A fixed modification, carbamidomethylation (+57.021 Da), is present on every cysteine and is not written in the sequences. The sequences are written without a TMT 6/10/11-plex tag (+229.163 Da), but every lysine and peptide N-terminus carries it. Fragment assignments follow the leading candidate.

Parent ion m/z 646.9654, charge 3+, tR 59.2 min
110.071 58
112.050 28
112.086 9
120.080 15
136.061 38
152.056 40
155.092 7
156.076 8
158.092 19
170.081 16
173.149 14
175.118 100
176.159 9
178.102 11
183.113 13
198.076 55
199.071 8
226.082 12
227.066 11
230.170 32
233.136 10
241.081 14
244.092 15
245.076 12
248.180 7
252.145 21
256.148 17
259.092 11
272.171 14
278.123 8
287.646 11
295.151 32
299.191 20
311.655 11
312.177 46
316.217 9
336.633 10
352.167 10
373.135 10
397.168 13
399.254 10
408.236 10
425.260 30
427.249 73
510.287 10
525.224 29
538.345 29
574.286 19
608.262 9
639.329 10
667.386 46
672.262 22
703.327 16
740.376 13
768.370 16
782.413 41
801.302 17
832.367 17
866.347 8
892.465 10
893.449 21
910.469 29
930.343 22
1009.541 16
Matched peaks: {"Imm-H": 110.071, "Imm-R-NH3": 112.086, "y1-NH3": 158.092, "y1": 175.118, "internal DE-H2O": 227.066, "whole tag": 230.170, "internal EE-H2O": 241.081, "internal QD": 244.092, "internal DE": 245.076, "internal EE": 259.092, "y2-NH3": 295.151, "y2": 312.177, "internal QDE": 373.135, "b1": 397.168, "y3-NH3": 408.236, "y3": 425.260, "b2-H3PO4": 427.249, "b2": 525.224, "y4": 538.345, "b3-H3PO4": 574.286, "b3-CH4SO": 608.262, "y5": 667.386, "b3": 672.262, "b4-H3PO4": 703.327, "y6": 782.413, "b4": 801.302, "b5-H3PO4": 832.367, "b5-CH4SO": 866.347, "y7-H2O": 892.465, "y7-NH3": 893.449, "y7": 910.469, "b5": 930.343, "y8": 1009.541}
Sequences that fit:
1. S[+79.9663]QM[+15.9949]EEVQDELIHR (prob. 99%)
Share of listed intensity explained: 64%
From protein: Epidermal growth factor receptor kinase substrate 8 (EPS8, Q12929)
Protein's organism: Homo sapiens
Precursor neutral mass: 1937.874 Da
Order taken from the database: none

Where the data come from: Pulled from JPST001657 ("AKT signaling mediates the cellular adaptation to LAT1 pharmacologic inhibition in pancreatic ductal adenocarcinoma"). The sample under study is from Homo sapiens. Digested with trypsin. The instrument in this experiment was Q Exactive.